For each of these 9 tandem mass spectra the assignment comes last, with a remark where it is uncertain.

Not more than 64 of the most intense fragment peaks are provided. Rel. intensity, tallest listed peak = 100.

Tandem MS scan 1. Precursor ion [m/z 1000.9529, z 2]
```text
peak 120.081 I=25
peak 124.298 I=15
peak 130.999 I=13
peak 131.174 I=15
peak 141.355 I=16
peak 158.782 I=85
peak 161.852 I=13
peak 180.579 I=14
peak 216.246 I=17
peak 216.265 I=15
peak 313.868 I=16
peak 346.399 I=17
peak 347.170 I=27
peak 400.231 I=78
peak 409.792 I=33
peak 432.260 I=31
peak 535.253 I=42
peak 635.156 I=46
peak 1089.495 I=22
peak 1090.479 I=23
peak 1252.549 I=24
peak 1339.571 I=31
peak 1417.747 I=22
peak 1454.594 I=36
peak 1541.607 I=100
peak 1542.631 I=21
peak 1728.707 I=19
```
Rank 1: AAFGISDSYVD(-h2o)GSSFDPQR, speculative; or AAFGISDSYVDGSSFD(-h2o)PQR, speculative
The fragments leave the site open.
Measured neutral mass: 1999.891 Da
Annotated peaks for the leading candidate: [(400.231, "y3"), (1454.594, "y13"), (1339.571, "b14"), (347.170, "b4"), (120.081, "imm. F"), (1252.549, "b13"), (1090.479, "b11-H2O"), (1089.495, "y10")]

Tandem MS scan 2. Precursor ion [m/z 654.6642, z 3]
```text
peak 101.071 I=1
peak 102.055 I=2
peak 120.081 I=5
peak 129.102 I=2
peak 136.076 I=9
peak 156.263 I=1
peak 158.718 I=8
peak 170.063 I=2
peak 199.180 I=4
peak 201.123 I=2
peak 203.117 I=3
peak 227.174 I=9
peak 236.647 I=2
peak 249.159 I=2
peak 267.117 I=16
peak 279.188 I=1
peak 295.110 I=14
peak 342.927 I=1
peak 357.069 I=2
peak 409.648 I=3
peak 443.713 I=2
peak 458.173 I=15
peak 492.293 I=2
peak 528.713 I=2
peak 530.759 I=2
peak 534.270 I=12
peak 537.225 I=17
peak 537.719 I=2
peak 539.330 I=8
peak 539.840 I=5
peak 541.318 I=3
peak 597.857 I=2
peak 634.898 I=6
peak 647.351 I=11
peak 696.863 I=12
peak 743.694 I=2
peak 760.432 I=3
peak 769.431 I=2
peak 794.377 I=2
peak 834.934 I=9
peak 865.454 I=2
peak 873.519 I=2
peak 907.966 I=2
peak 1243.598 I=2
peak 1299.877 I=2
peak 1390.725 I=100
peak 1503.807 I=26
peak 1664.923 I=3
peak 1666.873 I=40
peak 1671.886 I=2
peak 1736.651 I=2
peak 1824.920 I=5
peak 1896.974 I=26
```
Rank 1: no reliable match
Measured neutral mass: 1960.971 Da

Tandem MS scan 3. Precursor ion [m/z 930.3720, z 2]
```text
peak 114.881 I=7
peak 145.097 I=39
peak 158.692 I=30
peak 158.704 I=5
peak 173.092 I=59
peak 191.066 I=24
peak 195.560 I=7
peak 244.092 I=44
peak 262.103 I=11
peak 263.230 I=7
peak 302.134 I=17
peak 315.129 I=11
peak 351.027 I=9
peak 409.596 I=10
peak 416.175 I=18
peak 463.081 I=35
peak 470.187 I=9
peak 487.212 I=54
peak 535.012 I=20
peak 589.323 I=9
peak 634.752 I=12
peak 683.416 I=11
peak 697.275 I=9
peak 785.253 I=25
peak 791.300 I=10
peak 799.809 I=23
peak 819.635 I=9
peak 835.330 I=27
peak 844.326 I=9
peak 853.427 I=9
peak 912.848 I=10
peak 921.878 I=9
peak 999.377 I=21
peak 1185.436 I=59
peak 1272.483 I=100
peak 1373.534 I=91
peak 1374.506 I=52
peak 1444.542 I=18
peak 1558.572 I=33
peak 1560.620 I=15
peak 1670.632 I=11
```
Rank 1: TAENATSGETLEENEAGD plus a sodium ion in place of a proton (+21.982 Da), site not determined, good
Source protein: Proliferation-associated protein 2G4 (PA2G4, Q9UQ80)
Protein positions: 377-394
Protein's organism: Homo sapiens
Measured neutral mass: 1858.729 Da
Annotated peaks: [(1272.483, "y12"), (1373.534, "y13"), (173.092, "b2"), (1185.436, "y11"), (487.212, "b5"), (244.092, "y3-H2O"), (145.097, "a2"), (785.253, "y7"), (191.066, "y2"), (999.377, "y9"), (1444.542, "y14"), (416.175, "b4"), (302.134, "b3"), (1670.632, "y16-NH3"), (315.129, "internal-AEN"), (262.103, "y3"), (844.326, "b9-NH3"), (470.187, "b5-NH3")]

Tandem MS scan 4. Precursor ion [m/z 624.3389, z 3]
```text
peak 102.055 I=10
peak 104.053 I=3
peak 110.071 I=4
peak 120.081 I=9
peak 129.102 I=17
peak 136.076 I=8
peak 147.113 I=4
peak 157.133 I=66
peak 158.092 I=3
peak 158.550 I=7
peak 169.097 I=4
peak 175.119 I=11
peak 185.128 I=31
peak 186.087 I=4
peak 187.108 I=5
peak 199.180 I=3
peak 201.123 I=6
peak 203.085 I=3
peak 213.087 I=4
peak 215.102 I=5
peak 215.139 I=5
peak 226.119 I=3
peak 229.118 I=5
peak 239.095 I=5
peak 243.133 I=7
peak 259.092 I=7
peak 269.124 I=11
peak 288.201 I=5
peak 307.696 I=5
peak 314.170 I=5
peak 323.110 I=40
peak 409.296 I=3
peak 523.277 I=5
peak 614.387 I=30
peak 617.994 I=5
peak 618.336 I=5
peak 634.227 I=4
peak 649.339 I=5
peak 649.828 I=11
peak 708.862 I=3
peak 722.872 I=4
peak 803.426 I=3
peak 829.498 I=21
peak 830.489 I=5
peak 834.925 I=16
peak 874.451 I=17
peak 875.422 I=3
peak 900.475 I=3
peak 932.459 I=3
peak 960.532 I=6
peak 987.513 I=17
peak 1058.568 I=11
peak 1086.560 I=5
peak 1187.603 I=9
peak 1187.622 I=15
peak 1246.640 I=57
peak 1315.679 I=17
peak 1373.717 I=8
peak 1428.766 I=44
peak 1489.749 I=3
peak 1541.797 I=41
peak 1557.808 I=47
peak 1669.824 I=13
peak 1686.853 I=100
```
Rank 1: not identified
Measured neutral mass: 1869.995 Da

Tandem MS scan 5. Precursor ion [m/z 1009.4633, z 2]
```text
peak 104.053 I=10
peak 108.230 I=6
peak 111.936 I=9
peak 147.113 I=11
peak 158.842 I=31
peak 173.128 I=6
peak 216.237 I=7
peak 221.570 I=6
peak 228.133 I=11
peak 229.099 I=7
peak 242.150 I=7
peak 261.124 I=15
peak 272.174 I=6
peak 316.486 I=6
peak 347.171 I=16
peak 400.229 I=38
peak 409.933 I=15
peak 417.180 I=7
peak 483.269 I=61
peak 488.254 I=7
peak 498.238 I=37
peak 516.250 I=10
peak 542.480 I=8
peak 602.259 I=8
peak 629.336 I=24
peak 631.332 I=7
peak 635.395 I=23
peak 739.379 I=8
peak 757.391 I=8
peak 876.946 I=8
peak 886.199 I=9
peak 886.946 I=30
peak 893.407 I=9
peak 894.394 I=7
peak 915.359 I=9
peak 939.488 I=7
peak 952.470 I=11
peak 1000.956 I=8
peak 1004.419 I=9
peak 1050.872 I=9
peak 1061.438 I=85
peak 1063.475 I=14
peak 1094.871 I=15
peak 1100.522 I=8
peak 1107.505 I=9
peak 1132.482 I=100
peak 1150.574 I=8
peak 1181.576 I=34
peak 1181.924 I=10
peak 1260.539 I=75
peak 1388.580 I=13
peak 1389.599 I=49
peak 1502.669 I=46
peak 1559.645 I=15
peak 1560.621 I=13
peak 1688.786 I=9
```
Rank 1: TPMSVLQ(deam)QAGGSMMDGPGPR, fair; or TPMSVLQQ(deam)AGGSMMDGPGPR, speculative
The fragments leave the site open.
Source protein: Serine/arginine repetitive matrix protein 2 (SRRM2, Q9UQ35)
Protein positions: 2144-2163
Protein's organism: Homo sapiens
Measured neutral mass: 2016.912 Da
Annotated peaks for the leading candidate: [(1132.482, "y12"), (1061.438, "y11"), (1260.539, "y13"), (483.269, "y5"), (1389.599, "y14"), (1502.669, "y15"), (498.238, "b5-H2O"), (629.336, "b6"), (104.053, "imm. M"), (516.250, "b5"), (1688.786, "y17"), (1004.419, "y10"), (1000.956, "parent-NH3++"), (229.099, "internal-PM"), (488.254, "a5"), (417.180, "b4"), (272.174, "y2")]

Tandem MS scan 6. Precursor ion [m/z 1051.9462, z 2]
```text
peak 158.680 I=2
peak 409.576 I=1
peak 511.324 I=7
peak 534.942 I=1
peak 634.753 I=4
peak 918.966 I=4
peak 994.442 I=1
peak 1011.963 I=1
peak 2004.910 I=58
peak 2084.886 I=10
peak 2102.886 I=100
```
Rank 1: YRSQS(ph)GEDESMNQPGPIK, speculative; or YRS(ph)QSGEDESMNQPGPIK, speculative; or YRSQSGEDES(ph)MNQPGPIK, speculative
The fragments leave the site open.
Measured neutral mass: 2101.878 Da
Annotated peaks for the leading candidate: [(2102.886, "parent"), (511.324, "y5")]

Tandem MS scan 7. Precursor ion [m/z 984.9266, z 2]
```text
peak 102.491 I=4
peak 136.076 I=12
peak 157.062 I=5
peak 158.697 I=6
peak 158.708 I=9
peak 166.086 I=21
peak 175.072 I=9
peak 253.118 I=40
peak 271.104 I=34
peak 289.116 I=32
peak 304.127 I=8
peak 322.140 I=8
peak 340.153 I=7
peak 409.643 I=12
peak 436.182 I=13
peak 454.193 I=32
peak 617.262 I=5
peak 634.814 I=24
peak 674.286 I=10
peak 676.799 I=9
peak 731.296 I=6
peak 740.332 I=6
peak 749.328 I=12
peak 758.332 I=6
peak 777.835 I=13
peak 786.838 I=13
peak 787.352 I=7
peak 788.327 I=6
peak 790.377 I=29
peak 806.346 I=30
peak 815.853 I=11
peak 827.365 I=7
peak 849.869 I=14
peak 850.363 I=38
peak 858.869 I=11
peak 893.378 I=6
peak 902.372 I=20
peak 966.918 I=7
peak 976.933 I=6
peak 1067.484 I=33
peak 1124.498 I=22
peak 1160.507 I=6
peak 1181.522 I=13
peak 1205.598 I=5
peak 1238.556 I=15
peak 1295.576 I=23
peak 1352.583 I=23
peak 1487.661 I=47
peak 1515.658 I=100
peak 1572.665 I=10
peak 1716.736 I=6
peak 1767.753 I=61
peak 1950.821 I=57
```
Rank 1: QKFM(ox)C(cam)EVQVEGYNYTG, fair
Measured neutral mass: 1967.839 Da
Annotated peaks: [(1515.658, "b12"), (1487.661, "a12"), (1067.484, "b8"), (454.193, "y4"), (806.346, "b13-H2O++"), (1352.583, "b11"), (1295.576, "b10"), (902.372, "y8"), (436.182, "y4-H2O"), (136.076, "imm. Y"), (749.328, "b12-H2O++"), (674.286, "y6"), (676.799, "b11++"), (322.140, "y3-H2O"), (340.153, "y3"), (758.332, "b12++"), (617.262, "y5")]

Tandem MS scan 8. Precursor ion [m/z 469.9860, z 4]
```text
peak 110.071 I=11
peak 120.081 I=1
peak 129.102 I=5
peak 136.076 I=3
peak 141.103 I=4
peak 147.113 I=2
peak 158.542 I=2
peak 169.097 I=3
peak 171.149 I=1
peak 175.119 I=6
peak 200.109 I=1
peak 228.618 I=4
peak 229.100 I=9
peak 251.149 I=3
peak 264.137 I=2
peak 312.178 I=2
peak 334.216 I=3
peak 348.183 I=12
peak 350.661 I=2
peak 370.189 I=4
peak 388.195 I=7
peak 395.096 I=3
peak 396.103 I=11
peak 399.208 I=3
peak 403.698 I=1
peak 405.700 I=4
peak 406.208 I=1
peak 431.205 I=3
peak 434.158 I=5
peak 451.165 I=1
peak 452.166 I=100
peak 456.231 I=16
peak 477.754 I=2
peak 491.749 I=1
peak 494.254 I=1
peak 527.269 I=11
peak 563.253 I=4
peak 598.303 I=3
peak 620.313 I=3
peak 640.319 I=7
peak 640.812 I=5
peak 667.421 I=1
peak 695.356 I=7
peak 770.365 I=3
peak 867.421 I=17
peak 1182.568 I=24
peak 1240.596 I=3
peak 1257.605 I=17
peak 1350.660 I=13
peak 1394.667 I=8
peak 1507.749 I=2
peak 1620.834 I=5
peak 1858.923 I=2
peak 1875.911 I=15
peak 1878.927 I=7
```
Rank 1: C(pyrocam)LLLHPAGHAEPAAGSHR, fair
Measured neutral mass: 1875.915 Da
Annotated peaks: [(1182.568, "b11"), (1257.605, "y13"), (456.231, "y4"), (1350.660, "b13"), (348.183, "y7++"), (527.269, "y5"), (110.071, "imm. H"), (229.100, "a2"), (1394.667, "y14"), (695.356, "y7"), (640.319, "b12++"), (175.119, "y1"), (1620.834, "y16"), (563.253, "internal-PAGHAE"), (141.103, "internal-PA-CO"), (228.618, "y4++"), (251.149, "internal-LH"), (399.208, "y3"), (169.097, "internal-PA"), (598.303, "y6"), (264.137, "y5++"), (312.178, "y2"), (1507.749, "y15"), (403.698, "y8-H2O++"), (491.749, "b9++"), (200.109, "y3++")]

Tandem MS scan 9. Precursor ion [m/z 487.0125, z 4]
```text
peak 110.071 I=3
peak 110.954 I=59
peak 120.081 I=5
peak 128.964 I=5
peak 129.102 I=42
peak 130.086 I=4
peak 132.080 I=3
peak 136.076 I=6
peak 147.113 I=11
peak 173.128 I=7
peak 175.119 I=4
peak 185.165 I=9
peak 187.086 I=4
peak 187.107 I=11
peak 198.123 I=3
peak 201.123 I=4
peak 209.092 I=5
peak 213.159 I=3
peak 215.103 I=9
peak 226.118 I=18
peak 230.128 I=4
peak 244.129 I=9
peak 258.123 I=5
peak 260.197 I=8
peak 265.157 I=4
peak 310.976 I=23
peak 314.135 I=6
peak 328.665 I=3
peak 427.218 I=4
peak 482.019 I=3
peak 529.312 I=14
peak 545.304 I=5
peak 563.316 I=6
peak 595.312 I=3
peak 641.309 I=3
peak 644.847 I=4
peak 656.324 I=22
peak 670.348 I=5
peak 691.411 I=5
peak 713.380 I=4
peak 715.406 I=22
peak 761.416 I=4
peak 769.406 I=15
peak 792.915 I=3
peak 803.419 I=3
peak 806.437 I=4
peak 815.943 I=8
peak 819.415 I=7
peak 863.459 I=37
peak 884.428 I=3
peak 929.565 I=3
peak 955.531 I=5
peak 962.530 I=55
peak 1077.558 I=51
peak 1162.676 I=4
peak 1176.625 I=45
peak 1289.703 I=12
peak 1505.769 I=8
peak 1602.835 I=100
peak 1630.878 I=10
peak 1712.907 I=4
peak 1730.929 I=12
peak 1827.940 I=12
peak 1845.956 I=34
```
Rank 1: VDKPSEIVDVGDKVW(diox)VK, good
Modifications: dioxidation on W15
Chemical formula: C87H141N21O29
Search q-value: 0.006
Source protein: Zinc finger CCHC domain-containing protein 17 (ZCCHC17, Q9NP64)
Protein positions: 54-70
Protein's organism: Homo sapiens
Measured neutral mass: 1944.021 Da
Residues the ladder does not order: S5-E6, V14-V16
Annotated peaks: [(1602.835, "y14"), (962.530, "y8"), (1077.558, "y9"), (1176.625, "y10"), (129.102, "y1-H2O"), (863.459, "y7"), (1845.956, "y16"), (656.324, "b6"), (769.406, "b7"), (1730.929, "y15"), (1827.940, "y16-H2O"), (1289.703, "y11"), (187.107, "a2"), (147.113, "y1"), (244.129, "internal-DK"), (185.165, "internal-IV-CO"), (215.103, "b2"), (1505.769, "y13"), (314.135, "internal-PSE"), (563.316, "y4"), (691.411, "y5"), (545.304, "y4-H2O"), (1712.907, "y15-H2O"), (806.437, "y6"), (427.218, "internal-PSEI"), (130.086, "y1-NH3"), (792.915, "y14-H2O++"), (641.309, "internal-PSEIVD"), (213.159, "internal-IV"), (328.665, "b6++")]

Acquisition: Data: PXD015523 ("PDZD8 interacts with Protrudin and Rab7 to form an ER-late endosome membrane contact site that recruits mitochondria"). Sample: Homo sapiens. Cleaved with trypsin. Instrument = Q Exactive Plus. Fragment m/z values are singly charged equivalents where a charge could be assigned, and as recorded otherwise.